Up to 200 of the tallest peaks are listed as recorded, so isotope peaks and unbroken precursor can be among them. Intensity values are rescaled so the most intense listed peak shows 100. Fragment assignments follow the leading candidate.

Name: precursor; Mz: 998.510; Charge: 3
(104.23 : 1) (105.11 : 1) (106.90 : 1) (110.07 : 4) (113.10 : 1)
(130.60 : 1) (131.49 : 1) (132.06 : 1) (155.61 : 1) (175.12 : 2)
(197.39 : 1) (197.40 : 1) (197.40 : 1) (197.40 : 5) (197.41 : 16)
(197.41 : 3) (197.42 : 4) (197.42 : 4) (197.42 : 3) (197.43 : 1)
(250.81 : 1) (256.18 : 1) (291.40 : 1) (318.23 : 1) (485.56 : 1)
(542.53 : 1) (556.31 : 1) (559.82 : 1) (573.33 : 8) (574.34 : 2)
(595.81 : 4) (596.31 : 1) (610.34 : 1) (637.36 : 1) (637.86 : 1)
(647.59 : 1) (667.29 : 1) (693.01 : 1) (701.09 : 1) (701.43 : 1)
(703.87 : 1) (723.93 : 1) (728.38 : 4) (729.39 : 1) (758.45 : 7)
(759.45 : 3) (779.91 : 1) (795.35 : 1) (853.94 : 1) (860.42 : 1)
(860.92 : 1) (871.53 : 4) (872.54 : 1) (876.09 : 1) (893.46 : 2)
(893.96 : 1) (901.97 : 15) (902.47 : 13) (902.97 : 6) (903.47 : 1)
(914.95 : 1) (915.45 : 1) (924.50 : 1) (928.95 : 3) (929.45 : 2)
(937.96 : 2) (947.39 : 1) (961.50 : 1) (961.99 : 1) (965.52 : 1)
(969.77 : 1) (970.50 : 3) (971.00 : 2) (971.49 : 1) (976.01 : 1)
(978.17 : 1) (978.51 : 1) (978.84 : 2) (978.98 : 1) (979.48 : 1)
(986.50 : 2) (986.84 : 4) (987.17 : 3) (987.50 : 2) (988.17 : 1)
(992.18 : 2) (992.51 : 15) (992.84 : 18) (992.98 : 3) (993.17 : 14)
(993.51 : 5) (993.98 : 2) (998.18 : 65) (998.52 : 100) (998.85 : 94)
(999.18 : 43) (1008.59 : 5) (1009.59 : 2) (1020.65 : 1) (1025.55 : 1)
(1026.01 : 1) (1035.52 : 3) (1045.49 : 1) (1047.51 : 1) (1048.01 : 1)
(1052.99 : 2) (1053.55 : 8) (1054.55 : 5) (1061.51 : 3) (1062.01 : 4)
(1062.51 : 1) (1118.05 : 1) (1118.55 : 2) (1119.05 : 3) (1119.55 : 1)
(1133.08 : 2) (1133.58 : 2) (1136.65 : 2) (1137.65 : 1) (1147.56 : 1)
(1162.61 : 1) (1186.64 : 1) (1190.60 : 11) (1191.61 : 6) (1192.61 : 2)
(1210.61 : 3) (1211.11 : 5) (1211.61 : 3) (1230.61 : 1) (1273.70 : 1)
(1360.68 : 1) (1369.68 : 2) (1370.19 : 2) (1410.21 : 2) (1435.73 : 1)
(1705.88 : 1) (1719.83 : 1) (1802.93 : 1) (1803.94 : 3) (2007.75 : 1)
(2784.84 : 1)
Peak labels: precursor+++ iso1 998.52, precursor+++ iso2 998.85, precursor+++ 998.18, precursor+++ iso3 999.18, precursor-NH3+++ iso1 992.84, y17++ 901.97, precursor-NH3+++ 992.51, precursor-NH3+++ iso2 993.17, y17++ iso1 902.47, b11+ 1190.60, b10+ 1053.55, y5+ 573.33, y7+ 758.45, y17++ iso2 902.97, b11+ iso1 1191.61, y9+ 1008.59, b10+ iso1 1054.55, precursor-NH3+++ iso3 993.51, b23++ iso1 1211.11, y8+ 871.53, b11++ 595.81, immonium H 110.07, b20++ iso1 1062.01, b7+ 728.38, b23++ iso2 1211.61, b20++ 1061.51, b19++ 992.98, y17+ iso1 1803.94, y7+ iso1 759.45, b21++ iso2 1119.05, y18++ 970.50, b18++ 928.95, b23++ 1210.61, y10+ 1136.65, y9+ iso1 1009.59, b21++ iso1 1118.55, y21++ iso1 1133.58, y5+ iso1 574.34, y1+ 175.12, b18++ iso1 929.45, b20-NH3++ 1052.99, y18++ iso1 971.00, b11+ iso2 1192.61, y21++ 1133.08, precursor-H2O+++ 992.18, y17-NH3++ 893.46, y26-NH3++ 1360.68, y15++ 779.91, y17+ 1802.93, y11++ iso1 637.86, y10+ iso1 1137.65, a11+ 1162.61, b9+ 924.50, y18-H2O++ iso1 961.99, b21++ 1118.05, y18-H2O++ 961.50, b17+ 1719.83, y8+ iso1 872.54, b7+ iso1 729.39, b17++ iso1 860.92, b20++ iso2 1062.51, b17++ 860.42, y17++ iso3 903.47, y16+ 1705.88, y17-NH3++ iso1 893.96, y10-H2O++ 559.82, y6+ 701.43, b2+ 256.18, y11++ 637.36, b21++ iso3 1119.55, a10+ 1025.55, b11++ iso1 596.31, y19-H2O++ 1026.01, y11+ 1273.70, y5-NH3+ 556.31
Possible sequences:
* VRGVAMNPVEHPFGGGNHQHIGKPSTIR isolated at M+1, 90%
Mods: none | Calculated monoisotopic mass: 2991.5362 Da | Backbone bonds with an ion: 15 of 27 | From protein: Large ribosomal subunit protein uL2 (RPL8, P62917) | Species: Homo sapiens

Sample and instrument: Sample: Homo sapiens. Sample details: strain: HEK293; material: cells; method: SILAC labelling; fraction: 11. Digestion was done with trypsin. For these spectra the fragmentation method was HCD.